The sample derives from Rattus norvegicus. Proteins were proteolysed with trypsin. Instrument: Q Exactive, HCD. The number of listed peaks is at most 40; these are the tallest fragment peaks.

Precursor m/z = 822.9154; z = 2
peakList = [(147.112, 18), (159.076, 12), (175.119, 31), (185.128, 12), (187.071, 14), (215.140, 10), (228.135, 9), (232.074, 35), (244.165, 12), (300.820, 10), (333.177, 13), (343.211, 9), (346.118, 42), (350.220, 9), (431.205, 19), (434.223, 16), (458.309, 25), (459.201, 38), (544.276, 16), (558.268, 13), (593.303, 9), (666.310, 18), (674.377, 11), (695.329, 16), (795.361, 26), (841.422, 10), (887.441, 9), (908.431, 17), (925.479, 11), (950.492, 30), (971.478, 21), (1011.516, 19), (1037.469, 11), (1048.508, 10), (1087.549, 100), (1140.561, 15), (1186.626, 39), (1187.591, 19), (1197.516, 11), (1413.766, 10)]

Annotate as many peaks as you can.
175.119 y1 +R | 458.309 y4 +AVI | 674.377 y6 +TD | 950.492 y8 +EF | 1087.549 y9 +H | 544.276 y9++ | 1186.626 y10 +V | 1413.766 y12 +NL | 232.074 b2 +AC[+57.0215] | 346.118 b3 +N | 459.201 b4 +L | 558.268 b5 +V | 695.329 b6 +H | 431.205 a4 | 159.076 internal-DA-CO | 187.071 internal-DA | 228.135 internal-NL | 350.220 internal-LVH

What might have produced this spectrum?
{"AC[+57.0215]NLVHEFTDAVIR": "99%"}

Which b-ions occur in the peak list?
b2, b3, b4, b5 and b6.